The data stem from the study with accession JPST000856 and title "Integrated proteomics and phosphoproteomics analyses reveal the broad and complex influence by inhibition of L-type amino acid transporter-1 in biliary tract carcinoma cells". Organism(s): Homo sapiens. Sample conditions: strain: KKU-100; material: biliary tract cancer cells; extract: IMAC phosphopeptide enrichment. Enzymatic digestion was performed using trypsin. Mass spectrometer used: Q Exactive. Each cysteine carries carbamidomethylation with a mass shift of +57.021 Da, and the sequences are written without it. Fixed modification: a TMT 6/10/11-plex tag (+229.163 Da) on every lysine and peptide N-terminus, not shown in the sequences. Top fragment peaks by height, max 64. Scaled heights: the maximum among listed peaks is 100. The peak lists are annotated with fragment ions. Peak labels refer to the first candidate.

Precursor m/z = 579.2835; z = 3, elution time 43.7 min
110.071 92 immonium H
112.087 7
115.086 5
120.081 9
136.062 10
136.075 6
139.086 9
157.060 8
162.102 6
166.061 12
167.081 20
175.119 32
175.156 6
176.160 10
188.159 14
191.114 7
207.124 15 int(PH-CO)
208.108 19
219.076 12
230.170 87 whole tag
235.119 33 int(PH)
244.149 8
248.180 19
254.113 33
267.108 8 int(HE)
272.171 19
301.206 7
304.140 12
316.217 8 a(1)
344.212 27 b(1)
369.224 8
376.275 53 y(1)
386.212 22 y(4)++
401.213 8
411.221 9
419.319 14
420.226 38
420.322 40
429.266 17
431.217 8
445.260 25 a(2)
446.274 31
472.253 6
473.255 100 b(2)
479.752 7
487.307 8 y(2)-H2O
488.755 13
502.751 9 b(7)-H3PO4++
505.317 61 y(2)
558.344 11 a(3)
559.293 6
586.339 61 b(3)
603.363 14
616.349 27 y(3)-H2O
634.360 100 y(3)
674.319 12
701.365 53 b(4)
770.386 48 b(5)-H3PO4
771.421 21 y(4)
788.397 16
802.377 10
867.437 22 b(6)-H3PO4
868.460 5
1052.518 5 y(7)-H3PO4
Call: NELDS(ph)PHEEK
Confidence in the match: firm, 99%
Molecular formula: C65[13C]8H117N16[15N]2O28P
Calculated mass: 1734.8231 Da
Mass error: +3.2 ppm
Bonds covered: 8 of 9
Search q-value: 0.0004
Organism: Homo sapiens
Observed mass: 1734.829 Da